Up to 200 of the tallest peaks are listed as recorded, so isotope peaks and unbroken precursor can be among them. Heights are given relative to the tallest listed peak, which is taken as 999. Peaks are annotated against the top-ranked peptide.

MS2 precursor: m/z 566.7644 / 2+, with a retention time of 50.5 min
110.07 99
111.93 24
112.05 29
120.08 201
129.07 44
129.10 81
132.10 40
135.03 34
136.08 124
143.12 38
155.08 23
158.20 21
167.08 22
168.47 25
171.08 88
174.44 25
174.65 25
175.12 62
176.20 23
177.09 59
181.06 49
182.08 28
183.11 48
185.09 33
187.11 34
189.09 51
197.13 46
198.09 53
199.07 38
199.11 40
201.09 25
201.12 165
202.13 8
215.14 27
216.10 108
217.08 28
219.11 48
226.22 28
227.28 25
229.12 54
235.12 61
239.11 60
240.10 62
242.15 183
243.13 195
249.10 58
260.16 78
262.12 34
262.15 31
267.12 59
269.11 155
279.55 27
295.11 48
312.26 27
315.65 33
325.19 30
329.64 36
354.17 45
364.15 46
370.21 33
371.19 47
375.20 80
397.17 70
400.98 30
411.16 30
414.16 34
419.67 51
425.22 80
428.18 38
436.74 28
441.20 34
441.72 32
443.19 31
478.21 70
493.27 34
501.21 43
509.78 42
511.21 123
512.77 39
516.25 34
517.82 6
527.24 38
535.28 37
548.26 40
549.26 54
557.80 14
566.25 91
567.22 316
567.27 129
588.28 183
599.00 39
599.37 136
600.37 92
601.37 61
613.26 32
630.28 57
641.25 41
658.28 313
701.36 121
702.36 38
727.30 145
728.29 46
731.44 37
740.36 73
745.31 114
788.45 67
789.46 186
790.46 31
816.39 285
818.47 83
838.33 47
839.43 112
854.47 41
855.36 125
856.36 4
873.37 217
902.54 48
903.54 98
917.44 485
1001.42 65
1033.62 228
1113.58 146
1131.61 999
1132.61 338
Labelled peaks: 110.07 immonium H | 120.08 immonium F | 132.10 y1 | 242.15 y2-H2O | 243.13 y2-NH3 | 260.16 y2 | 269.11 b2 | 329.64 b5^2+ | 364.15 b6-H2O^2+ | 370.21 y3-H2O | 371.19 y3-NH3 | 397.17 b3 | 428.18 b7-H2O^2+ | 511.21 b4 | 527.24 internal-HQNF | 630.28 a5 | 641.25 b5-NH3 | 658.28 b5 | 727.30 b6-H2O | 728.29 b6-NH3 | 745.31 b6 | 855.36 b7-H2O | 856.36 b7-H2O M+1 | 873.37 b7 | 1001.42 b8
Rank 1: MHQNFSQQL (99%)
PTMs: none
Precursor error: +1.0 ppm
Matched intensity: 25%
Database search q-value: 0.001
Order taken from the database: M1-H2

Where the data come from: In terms of species, the sample is from Homo sapiens. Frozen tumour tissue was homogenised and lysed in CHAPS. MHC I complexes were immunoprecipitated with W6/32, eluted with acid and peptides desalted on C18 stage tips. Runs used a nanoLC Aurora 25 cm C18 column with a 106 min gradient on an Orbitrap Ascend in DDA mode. The sample: material: primary tumor tissue (colon); clinical group: colorectal adenocarcinoma; extract: HLA class I peptides (W6/32 immunoprecipitation). No digest: the peptides were measured without adding a protease. Instrument of acquisition: Orbitrap Ascend.